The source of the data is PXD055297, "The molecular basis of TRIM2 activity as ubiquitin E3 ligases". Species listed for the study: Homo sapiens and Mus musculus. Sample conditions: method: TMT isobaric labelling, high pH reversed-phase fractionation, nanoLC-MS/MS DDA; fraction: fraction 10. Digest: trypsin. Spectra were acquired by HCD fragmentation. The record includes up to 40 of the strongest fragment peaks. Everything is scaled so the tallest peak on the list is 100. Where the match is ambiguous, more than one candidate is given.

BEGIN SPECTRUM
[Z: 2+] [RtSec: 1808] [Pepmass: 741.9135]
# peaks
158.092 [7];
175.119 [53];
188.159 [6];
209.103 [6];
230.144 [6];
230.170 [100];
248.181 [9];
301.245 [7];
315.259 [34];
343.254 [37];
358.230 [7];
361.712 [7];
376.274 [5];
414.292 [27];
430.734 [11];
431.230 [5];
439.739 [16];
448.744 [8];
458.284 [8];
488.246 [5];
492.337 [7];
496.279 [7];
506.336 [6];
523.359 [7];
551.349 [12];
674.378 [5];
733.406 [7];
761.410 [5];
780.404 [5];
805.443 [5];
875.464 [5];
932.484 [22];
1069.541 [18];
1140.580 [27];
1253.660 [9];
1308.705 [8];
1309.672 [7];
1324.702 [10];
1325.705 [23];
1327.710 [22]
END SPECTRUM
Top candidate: (tmt)-IAHGNSSIIADR - 99%
Mods: a TMT 6/10/11-plex tag on the N-terminus; Theoretical neutral mass: 1481.8153 Da; Share of listed intensity explained: 70%; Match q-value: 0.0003; Precursor neutral mass: 1481.812 Da
Fragment ions: 158.092 is y(1)-NH3; 175.119 is y(1); 209.103 is int(AH); 230.170 is intact tag; 315.259 is a(1); 343.254 is b(1); 414.292 is b(2); 439.739 is b(7)-H2O++; 448.744 is b(7)++; 496.279 is b(8)-H2O++; 523.359 is a(3); 551.349 is b(3); 674.378 is y(6); 733.406 is precursor-NH3++; 761.410 is y(7); 875.464 is y(8); 932.484 is y(9); 1069.541 is y(10); 1140.580 is y(11); 1308.705 is b(11)